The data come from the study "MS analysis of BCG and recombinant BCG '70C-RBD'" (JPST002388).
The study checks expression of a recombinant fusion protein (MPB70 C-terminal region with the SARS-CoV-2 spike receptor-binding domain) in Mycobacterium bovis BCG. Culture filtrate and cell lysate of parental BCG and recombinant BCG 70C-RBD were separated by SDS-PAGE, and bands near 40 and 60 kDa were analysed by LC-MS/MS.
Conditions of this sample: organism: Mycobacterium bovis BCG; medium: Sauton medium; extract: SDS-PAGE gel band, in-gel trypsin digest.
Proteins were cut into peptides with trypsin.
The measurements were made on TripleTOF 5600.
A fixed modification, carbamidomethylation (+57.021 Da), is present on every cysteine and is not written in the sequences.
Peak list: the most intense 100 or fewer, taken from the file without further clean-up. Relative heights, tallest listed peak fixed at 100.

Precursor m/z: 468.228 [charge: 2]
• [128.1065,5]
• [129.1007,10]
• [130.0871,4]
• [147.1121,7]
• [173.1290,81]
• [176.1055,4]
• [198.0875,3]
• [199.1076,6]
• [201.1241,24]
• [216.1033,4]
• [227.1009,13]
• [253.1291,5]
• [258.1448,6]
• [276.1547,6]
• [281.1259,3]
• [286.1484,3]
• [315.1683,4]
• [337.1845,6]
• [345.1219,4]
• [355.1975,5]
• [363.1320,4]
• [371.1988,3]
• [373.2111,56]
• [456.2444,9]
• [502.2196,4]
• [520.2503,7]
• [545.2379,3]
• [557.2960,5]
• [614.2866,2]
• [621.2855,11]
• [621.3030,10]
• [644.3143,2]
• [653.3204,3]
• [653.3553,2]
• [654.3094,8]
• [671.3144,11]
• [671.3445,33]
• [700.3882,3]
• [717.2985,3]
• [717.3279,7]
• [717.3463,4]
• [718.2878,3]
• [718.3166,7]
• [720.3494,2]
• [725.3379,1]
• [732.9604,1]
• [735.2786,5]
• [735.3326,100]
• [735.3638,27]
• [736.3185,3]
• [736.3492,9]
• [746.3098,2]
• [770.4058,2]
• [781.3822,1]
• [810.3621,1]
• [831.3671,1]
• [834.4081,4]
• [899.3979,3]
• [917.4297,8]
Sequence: TVNTM(ox)PEK - 0.99
Modified residues: oxidation on M5
Calculated monoisotopic mass: 934.4430 Da
Matched intensity: 73%
Backbone bonds with an ion: 7 of 7
Cleavage: one end was not made by the enzyme
Fragment assignments: 129.1007 is y1-H2O, 130.0871 is y1-NH3, 147.1121 is y1, 173.1290 is a2, 199.1076 is PE-CO internal, 201.1241 is b2, 227.1009 is PE internal, 258.1448 is y2-H2O, 276.1547 is y2, 315.1683 is b3, 345.1219 is NTM(ox)-H2O internal, 355.1975 is y3-H2O, 363.1320 is NTM(ox) internal, 373.2111 is y3, 456.2444 is y4-CH4SO, 502.2196 is y4-H2O, 520.2503 is y4, 545.2379 is b5-H2O, 557.2960 is y5-CH4SO, 621.2855 is y5, 671.3445 is y6-CH4SO, 717.3279 is y6-H2O, 718.3166 is y6-NH3, 735.3326 is y6, 770.4058 is y7-CH4SO, 834.4081 is y7